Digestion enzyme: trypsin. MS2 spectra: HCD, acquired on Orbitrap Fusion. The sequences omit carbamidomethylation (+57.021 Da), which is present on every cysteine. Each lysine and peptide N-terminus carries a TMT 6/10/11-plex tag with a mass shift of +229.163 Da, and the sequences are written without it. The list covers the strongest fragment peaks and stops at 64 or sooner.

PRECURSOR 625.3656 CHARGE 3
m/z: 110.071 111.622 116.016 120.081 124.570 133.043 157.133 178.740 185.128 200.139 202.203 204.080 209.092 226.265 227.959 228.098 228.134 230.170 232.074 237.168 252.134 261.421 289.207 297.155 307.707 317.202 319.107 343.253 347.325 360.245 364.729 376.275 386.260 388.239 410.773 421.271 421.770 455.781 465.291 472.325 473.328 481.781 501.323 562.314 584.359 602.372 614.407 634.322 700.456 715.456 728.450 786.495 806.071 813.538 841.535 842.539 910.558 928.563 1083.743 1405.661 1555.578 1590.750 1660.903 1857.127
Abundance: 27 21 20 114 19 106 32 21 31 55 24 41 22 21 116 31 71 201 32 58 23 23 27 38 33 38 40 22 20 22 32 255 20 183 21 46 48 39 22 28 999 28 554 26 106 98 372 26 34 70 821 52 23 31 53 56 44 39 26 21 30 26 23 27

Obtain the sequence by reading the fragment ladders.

The uncharged mass of the precursor at m/z 625.3656 (3+) is 1873.075 Da.

y ions, from the C-terminus, starting at water plus a proton (19.018):
y1 376.275: +357.257 = K(+229.16)
y2 473.328: +97.053 = P
y3 602.372: +129.044 = E
y4 715.456: +113.084 = L/I
y5 786.495: +71.039 = A
Difference between MH+ and the last y ion: 1087.59 = an unassigned stretch

b series, N-terminal residue first, counted from a proton (1.007):
b1 317.202: +316.195 = S with the terminal +229.16
b2 388.239: +71.037 = A
b3 501.323: +113.084 = L/I
b4 614.407: +113.084 = L/I
b5 728.450: +114.043 = N
b6 841.535: +113.085 = L/I
b7 928.563: +87.028 = S

b 928.563 plus y 786.495 differs from the neutral mass plus two protons by 160.03 = C(+57.02)

Result: SAIINISCALEPK, 1873.075 Da (calculated). Telling L from I takes more than these masses.

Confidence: near certain
Annotated peaks:
| m/z | ion |
|---|---|
| 376.28 | y1 |
| 473.33 | y2 |
| 237.17 | y2^2 |
| 602.37 | y3 |
| 715.46 | y4 |
| 786.50 | y5 |
| 317.20 | b1 |
| 388.24 | b2 |
| 501.32 | b3 |
| 614.41 | b4 |
| 728.45 | b5 |
| 841.54 | b6 |
| 928.56 | b7 |
| 584.36 | y3-H2O |
| 910.56 | b7-H2O |
| 289.21 | a1 |
| 360.25 | a2 |
| 700.46 | a5 |
| 813.54 | a6 |
| 157.13 | internal AI-CO |
| 185.13 | internal AI |
| 200.14 | internal IN-CO |
| 204.08 | internal CA-CO |
| 228.13 | internal IN |
| 232.07 | internal CA |
| 319.11 | internal SCA |
| 133.04 | immonium C(cam) |
| 230.17 | tag ion |
| 842.54 | b6 isotope |